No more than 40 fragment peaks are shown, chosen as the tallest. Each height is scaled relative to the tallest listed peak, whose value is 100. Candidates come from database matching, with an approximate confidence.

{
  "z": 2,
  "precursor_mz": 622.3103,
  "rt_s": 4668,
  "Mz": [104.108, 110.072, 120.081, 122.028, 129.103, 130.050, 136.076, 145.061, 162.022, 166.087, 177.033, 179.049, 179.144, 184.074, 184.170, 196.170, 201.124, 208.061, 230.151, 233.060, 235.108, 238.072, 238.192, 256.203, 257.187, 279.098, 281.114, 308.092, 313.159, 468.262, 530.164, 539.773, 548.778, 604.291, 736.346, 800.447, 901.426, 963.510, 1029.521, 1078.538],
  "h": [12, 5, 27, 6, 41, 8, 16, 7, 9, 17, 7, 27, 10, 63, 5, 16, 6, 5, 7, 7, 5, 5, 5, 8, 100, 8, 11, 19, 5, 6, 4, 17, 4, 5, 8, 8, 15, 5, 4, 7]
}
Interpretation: (+42.01)-ATKARVMYDF
Posterior probability: 99%
Chemical formula: C56H86N14O16S; Monoisotopic mass: 1242.6067 Da; Precursor mass error: -0.5 ppm; Matched intensity: 23%; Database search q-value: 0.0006; Protein match: Sorting nexin-9 (Snx9, Q91VH2); Residues: 2-11; Protein's organism: Mus musculus; Order not shown by the fragments: A1-T2, A4-M7
Labelled peaks:
mz,ion
120.081,immonium F
136.076,immonium Y
166.087,y1
281.114,y2
539.773,b9++
800.447,b7
901.426,y7
963.510,b8
1029.521,y8
1078.538,b9

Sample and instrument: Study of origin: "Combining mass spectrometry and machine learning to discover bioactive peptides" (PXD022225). Material from Mus musculus was analysed. No digest: the peptides were measured without adding a protease. Fragmentation = HCD.